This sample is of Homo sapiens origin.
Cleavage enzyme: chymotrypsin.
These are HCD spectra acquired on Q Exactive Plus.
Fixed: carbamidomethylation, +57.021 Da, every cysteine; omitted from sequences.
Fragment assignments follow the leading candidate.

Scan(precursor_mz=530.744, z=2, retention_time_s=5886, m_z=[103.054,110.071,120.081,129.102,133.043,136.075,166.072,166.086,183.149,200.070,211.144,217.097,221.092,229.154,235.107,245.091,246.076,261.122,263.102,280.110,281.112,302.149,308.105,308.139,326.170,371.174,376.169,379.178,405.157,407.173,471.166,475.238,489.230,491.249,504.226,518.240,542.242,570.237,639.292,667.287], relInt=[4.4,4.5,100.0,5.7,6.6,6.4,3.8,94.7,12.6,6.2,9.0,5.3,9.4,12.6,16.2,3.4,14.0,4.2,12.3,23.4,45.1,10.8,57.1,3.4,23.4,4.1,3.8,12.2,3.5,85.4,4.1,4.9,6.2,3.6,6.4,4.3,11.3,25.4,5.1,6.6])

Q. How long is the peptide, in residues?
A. 8 residues in total.

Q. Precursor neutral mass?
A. It is 1059.473 Da, since (m/z − 1.00728) × 2 gives that value.

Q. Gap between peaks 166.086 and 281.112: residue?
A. The gap equals 115.026 and corresponds to aspartate (D), which has a residue mass of 115.027.

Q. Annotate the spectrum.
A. 166.086 is y1 +F, 281.112 is y2 +D, 491.249 is y4 +PL, 308.105 is b2 +CF, 407.173 is b3 +V, 570.237 is b4 +Y, 667.287 is b5 +P, 263.102 is y2-18, 133.043 is a1, 280.110 is a2, 379.178 is a3, 542.242 is a4, 639.292 is a5, 183.149 is int. PL-28, 211.144 is int. PL, 261.122 is int. YP, 326.170 is int. PLD, 489.230 is int. YPLD, 120.081 is imm(F), 136.075 is imm(Y)

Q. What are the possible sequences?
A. CFVYPLDF
Confidence: confident, 99%